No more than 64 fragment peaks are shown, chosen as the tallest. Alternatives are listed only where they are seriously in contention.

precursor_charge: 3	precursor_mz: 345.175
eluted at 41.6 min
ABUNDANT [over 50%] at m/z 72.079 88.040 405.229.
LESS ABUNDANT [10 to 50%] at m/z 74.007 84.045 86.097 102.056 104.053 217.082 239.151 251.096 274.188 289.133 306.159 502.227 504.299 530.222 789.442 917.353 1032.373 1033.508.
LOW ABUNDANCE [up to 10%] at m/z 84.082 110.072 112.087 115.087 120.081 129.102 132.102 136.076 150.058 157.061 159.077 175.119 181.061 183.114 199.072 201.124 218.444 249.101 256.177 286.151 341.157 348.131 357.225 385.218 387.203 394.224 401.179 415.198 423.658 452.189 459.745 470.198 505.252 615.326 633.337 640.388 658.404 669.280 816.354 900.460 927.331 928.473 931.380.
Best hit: DEREVVRM [99%]
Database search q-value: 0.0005
Protein match: DNA-directed RNA polymerase, mitochondrial (POLRMT, O00411)
Residues: 475-482
Taxon: Homo sapiens
Neutral mass: 1032.503 Da
Order not fixed by the main ion series: none
Identified fragments: 150.058 y1 +M, 306.159 y2 +R, 405.229 y3 +V, 504.299 y4 +V, 633.337 y5 +E, 789.442 y6 +R, 459.745 y7^2+ +E, 401.179 b3 +DER, 530.222 b4 +E, 289.133 y2-NH3, 615.326 y5-H2O, 88.040 a1, 217.082 a2, 502.227 a4, 1033.508 prec, 256.177 int(VR), 286.151 int(ER), 385.218 int(REV), 72.079 immonium V, 84.045 immonium E-H2O, 102.056 immonium E, 104.053 immonium M, 112.087 immonium R-NH3

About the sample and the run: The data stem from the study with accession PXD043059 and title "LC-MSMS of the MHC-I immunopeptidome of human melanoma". This one is from Homo sapiens. Experimental condition: extract: MHC class I immunoprecipitated peptides. No enzymatic digestion preceded the measurement of these peptides. Data acquired on orbitrap.